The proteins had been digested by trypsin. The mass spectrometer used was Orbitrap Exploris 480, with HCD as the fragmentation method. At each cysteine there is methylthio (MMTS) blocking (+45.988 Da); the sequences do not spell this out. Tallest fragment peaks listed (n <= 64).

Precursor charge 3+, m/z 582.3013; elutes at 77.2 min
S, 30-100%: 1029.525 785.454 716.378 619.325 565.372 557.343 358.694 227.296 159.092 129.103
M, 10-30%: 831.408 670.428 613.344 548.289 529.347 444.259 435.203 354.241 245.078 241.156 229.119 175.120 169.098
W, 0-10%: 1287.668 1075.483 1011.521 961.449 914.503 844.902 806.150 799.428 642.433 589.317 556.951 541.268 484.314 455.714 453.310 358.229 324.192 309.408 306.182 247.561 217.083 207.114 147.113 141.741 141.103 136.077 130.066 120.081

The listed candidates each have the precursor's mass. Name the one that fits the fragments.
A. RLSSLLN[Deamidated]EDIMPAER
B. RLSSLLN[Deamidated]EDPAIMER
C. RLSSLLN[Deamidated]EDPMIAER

B, i.e. RLSSLLN[Deamidated]EDPAIMER. Counting the matched b and y ions gives 11 for A, 14 for B and 12 for C.

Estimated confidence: 0.99
Labelled peaks: internal-PA-CO = 141.103, internal-PA = 169.098, y1 = 175.120, internal-N[Deamidated]E-CO = 217.083, internal-LN[Deamidated] = 229.119, internal-N[Deamidated]E = 245.078, y6^2+ = 358.694, y3 = 435.203, b4 = 444.259, a5 = 529.347, y4 = 548.289, b5 = 557.343, y5 = 619.325, a6 = 642.433, b6 = 670.428, y6 = 716.378, b7 = 785.454, y7 = 831.408, b8 = 914.503, b9-H2O = 1011.521, b9 = 1029.525, y9 = 1075.483